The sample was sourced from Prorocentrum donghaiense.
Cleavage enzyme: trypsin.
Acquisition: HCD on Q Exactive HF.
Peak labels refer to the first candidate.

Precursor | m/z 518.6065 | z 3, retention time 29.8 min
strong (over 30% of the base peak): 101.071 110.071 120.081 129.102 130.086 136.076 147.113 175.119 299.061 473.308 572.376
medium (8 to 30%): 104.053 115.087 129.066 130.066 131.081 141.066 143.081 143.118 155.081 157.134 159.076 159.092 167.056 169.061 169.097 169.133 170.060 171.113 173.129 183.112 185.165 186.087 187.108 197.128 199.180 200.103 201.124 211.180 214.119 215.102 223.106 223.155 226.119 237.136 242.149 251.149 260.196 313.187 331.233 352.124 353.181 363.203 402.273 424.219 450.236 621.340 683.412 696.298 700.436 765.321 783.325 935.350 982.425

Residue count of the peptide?
It has 15 residues.

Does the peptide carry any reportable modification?
No, nothing to report.

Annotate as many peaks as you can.
Imm-Q (101.071); Imm-M (104.053); y1-H2O (129.102); y1-NH3 (130.086); Imm-Y (136.076); y1 (147.113); int AAA (214.119); int VAA (242.149); y2 (260.196); int VAAA (313.187); y3 (331.233); b3 (363.203); y4 (402.273); b4 (450.236); y5 (473.308); y6 (572.376); y7-NH3 (683.412); b6 (696.298); y7 (700.436); b7-H2O (765.321); b7 (783.325); b9 (982.425)

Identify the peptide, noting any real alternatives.
KYASMDSAQVAAALK
Est. probability: 0.99
Next best: n/a

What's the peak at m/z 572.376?
That peak, m/z 572.376, is y6: the last 6 residues (VAAALK), charge 1+.